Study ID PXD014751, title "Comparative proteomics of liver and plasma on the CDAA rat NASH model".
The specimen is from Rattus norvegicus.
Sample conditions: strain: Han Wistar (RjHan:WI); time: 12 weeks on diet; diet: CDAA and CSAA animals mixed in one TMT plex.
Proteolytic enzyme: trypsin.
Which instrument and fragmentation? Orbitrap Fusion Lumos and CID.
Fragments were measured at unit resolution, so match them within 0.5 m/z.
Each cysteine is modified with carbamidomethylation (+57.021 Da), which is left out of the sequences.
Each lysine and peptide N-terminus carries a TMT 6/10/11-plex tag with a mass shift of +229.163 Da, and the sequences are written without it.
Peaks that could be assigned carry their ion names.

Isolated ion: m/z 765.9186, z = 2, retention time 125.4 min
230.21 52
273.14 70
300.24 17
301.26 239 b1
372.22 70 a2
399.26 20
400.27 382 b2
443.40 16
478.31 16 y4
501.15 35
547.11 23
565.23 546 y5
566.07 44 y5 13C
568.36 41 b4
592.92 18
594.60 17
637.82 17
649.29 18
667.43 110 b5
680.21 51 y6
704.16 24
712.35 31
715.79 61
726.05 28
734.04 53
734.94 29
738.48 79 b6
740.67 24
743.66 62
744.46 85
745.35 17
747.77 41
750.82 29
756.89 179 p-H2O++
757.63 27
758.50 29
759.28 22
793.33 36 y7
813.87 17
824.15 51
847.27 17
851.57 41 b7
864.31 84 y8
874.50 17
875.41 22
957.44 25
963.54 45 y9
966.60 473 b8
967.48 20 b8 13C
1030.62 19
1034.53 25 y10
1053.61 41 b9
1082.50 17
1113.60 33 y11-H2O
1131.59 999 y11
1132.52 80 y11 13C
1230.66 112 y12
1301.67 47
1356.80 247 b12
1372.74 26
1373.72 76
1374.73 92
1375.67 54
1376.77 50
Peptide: AVPAVALDSSTDR (0.99)
Modified residues: only the fixed ones | Intensity explained: 74% | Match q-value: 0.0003 | Measured neutral mass: 1529.823 Da